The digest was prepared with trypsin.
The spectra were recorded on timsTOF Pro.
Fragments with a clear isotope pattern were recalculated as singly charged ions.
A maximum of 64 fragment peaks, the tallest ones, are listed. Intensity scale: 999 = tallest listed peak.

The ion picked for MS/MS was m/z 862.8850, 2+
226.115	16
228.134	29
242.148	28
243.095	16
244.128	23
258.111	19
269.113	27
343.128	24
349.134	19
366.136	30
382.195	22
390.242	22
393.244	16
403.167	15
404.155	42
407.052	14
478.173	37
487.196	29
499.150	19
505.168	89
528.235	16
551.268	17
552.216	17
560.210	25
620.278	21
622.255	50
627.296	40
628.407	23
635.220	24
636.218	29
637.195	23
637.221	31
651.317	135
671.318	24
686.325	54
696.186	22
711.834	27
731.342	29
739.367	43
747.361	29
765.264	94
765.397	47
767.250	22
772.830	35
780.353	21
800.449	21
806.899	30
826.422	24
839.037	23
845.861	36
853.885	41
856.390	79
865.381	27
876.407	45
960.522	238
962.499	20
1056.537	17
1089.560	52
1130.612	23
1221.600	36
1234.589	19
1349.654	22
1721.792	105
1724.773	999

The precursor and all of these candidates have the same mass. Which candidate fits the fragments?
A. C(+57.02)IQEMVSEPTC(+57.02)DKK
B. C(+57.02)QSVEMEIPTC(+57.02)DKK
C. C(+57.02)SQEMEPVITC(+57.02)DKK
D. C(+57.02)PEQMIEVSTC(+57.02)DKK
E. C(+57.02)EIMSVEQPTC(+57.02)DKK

Candidate C. The b and y ion matches total 2 for A, 3 for B, 9 for C, 2 for D and 4 for E.

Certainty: 0.99
Matched peaks: 390.24 y3 | 651.32 y5 | 960.52 y8 | 1089.56 y9 | 1349.65 y11 | 739.37 y12^2+ | 505.17 b4 | 636.22 b5 | 765.26 b6 | 747.36 y6-17 | 853.89 precursor-18^2+ | 1724.77 precursor | 686.33 internal PVITC(+57.02)D